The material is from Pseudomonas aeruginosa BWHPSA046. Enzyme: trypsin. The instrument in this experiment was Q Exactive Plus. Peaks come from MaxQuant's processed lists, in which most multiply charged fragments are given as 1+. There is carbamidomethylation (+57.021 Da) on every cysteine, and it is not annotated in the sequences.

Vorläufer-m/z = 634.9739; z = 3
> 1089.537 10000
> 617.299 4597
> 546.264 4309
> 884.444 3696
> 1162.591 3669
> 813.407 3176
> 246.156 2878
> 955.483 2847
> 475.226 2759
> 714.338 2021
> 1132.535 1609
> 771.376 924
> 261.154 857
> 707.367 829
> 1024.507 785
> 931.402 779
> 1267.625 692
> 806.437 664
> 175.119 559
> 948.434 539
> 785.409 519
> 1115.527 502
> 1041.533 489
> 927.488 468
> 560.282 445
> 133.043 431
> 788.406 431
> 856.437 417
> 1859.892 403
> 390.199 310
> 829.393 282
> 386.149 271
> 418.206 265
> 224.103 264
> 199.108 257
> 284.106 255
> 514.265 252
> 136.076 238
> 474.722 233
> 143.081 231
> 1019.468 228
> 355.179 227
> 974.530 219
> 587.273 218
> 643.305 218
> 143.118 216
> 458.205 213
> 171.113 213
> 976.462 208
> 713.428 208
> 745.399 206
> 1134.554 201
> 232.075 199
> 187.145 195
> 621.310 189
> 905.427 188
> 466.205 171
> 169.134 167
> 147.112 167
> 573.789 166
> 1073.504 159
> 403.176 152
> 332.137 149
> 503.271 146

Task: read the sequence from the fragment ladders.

Neutral mass 1901.900 Da (precursor m/z 634.9739, 3+).

y ladder from the C-terminus, baseline water + proton = 19.018:
y1 175.119: +156.101 = R
y2 246.156: +71.037 = A
y4 418.206: +172.050 = perhaps D + G (order unknown)
y5 475.226: +57.020 = G
y6 546.264: +71.038 = A
y7 617.299: +71.035 = A
y8 788.406: +171.107 = K(+43.01)
y9 948.434: +160.028 = C(+57.02)
y10 1019.468: +71.034 = A
Difference between MH+ and the last y ion: 883.44 = an open gap

b series read N-terminus first; origin at a proton (1.007):
b ion 514.265: +513.258 = an open gap
b ion 643.305: +129.040 = E
b ion 714.338: +71.033 = A
b ion 813.407: +99.069 = V
b ion 884.444: +71.037 = A
b ion 955.483: +71.039 = A
b ion 1115.527: +160.044 = C(+57.02)

What the steps support is <513.258>EAVAACK(carb)AAG<172.050>AR; they leave the rest open.

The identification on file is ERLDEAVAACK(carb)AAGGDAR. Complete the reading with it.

513.258 = ERLD (calculated 513.255)
172.050 = GD (calculated 172.048)
Total: 1901.901 Da calculated, 1901.900 Da from the precursor.

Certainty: 90%
Matched peaks: 617.299 (y7) | 546.264 (y6) | 884.444 (b8) | 813.407 (b7) | 246.156 (y2) | 955.483 (b9) | 475.226 (y5) | 714.338 (b6) | 771.376 (y8-NH3) | 931.402 (y9-NH3) | 175.119 (y1) | 948.434 (y9) | 1115.527 (b10) | 927.488 (a9) | 133.043 (imm C(cam)) | 788.406 (y8) | 829.393 (b16^2) | 418.206 (y4) | 514.265 (b4) | 474.722 (y9^2) | 143.081 (AA internal) | 1019.468 (y10) | 643.305 (b5) | 143.118 (AV-CO internal) | 458.205 (y5-NH3) | 171.113 (AV internal) | 232.075 (AC internal) | 466.205 (y9-NH3^2) | 403.176 (ACK(carb) internal) | 332.137 (CK(carb) internal)